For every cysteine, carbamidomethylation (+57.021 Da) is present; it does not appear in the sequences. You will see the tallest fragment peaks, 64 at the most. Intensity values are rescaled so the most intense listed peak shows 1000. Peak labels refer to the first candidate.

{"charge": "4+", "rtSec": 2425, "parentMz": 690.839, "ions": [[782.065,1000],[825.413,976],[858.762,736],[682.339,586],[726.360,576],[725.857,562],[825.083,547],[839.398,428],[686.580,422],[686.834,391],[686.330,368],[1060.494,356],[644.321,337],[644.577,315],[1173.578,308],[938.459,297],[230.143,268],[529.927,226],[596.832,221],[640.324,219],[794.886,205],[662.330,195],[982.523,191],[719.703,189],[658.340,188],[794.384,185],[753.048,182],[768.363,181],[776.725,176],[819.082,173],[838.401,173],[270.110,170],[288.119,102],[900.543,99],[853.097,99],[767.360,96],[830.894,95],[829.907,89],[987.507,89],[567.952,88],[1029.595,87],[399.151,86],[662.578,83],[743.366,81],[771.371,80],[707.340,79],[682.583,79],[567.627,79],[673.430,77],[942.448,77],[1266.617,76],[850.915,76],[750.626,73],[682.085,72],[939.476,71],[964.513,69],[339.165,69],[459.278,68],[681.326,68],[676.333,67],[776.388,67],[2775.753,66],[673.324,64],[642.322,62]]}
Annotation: y3^2+ at 230.143, b3-H2O at 270.110, b3 at 288.119, b4-H2O at 399.151, y3 at 459.278, y13^3+ at 529.927, y14^3+ at 567.627, y22^4+ at 644.321, y22^4+ isotope at 644.577, y11^2+ at 682.339, p-H2O^4+ at 686.330, p-NH3^4+ at 686.580, p-NH3^4+ isotope at 686.834, y12^2+ at 725.857, y12^2+ isotope at 726.360, y19^3+ at 753.048, y20^3+ at 782.065, y13^2+ at 794.384, y13^2+ isotope at 794.886, y21^3+ at 825.083, y21^3+ isotope at 825.413, y14^2+ at 850.915, y22^3+ at 858.762, b10 at 1060.494, b11 at 1173.578
Peptide candidates:
1. DATESTARVELHSTCQTISVDRQR [90%]
Modified residues: only the fixed ones | Intensity explained: 66% | Bonds covered: 9 of 23 | Protein: Transcription elongation factor SPT5 (SUPT5H, O00267) | Measured neutral mass: 2759.327 Da

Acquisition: The sample was taken from Homo sapiens. Digestion: trypsin. Fragmentation | HCD.